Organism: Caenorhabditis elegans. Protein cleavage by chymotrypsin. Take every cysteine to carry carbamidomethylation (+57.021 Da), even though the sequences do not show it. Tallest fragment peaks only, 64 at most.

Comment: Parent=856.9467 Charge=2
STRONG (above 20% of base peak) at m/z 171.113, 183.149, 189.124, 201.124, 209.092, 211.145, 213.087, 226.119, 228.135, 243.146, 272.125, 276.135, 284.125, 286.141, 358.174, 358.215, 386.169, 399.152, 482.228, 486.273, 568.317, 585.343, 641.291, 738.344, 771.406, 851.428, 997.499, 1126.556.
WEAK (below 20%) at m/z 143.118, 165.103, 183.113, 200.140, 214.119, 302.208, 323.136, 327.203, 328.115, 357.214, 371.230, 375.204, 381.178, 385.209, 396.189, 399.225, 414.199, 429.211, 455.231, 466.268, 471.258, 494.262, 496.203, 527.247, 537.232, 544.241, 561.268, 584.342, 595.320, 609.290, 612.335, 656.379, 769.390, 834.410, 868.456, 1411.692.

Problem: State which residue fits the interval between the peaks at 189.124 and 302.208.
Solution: Measured gap 113.084 versus residue mass 113.084: a match to leucine or isoleucine (L/I).

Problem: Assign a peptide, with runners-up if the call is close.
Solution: NKDPDAPIFQVADIGL
Confidence: firm
Alternatives: none found

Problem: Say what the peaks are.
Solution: 189.124 = y(2) +GL, 302.208 = y(3) +I, 243.146 = b(2) +NK, 358.174 = b(3) +D, 455.231 = b(4) +P, 641.291 = b(6) +DA, 738.344 = b(7) +P, 851.428 = b(8) +I, 1126.556 = b(10) +FQ, 1411.692 = b(13) +VAD, 171.113 = y(2)-H2O, 399.225 = y(4)-H2O, 226.119 = b(2)-NH3, 834.410 = b(8)-NH3, 284.125 = internal-PDA, 286.141 = internal-VAD, 328.115 = internal-DPD, 358.215 = internal-PIF, 375.204 = internal-FQV, 381.178 = internal-PDAP, 399.152 = internal-DPDA, 414.199 = internal-QVAD, 486.273 = internal-PIFQ, 494.262 = internal-PDAPI, 585.343 = internal-PIFQV, 656.379 = internal-PIFQVA